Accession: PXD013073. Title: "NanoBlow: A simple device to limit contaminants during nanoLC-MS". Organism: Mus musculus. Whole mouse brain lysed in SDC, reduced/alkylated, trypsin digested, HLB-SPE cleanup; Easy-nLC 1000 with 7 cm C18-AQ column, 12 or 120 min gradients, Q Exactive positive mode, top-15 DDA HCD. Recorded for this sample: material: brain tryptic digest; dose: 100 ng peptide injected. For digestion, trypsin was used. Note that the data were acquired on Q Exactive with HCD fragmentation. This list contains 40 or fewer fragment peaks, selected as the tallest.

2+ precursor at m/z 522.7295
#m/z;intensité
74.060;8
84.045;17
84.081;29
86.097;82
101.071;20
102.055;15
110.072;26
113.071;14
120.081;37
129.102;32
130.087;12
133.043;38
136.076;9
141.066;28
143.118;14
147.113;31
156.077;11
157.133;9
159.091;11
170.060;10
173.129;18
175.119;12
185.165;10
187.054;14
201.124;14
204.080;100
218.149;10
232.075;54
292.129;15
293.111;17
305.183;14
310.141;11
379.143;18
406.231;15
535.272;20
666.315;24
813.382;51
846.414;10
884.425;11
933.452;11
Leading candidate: C[Carbamidomethyl]AFMETSAK
Estimated confidence: 99%
Modified residues: carbamidomethylation on C1
Molecular formula: C43H69N11O15S2
Monoisotopic mass: 1043.4416 Da
Mass error: +2.7 ppm
Backbone bonds with an ion: 8 of 8
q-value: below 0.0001
Observed mass: 1043.444 Da
Assigned peaks:
m/z 147.11: y1
m/z 218.15: y2
m/z 305.18: y3
m/z 406.23: y4
m/z 535.27: y5
m/z 666.32: y6
m/z 813.38: y7
m/z 884.43: y8
m/z 232.08: b2
m/z 379.14: b3
m/z 129.10: y1-H2O
m/z 130.09: y1-NH3
m/z 201.12: y2-NH3
m/z 133.04: a1
m/z 204.08: a2
m/z 74.06: imm T
m/z 84.05: imm E-H2O
m/z 84.08: imm K-NH3
m/z 102.06: imm E
m/z 120.08: imm F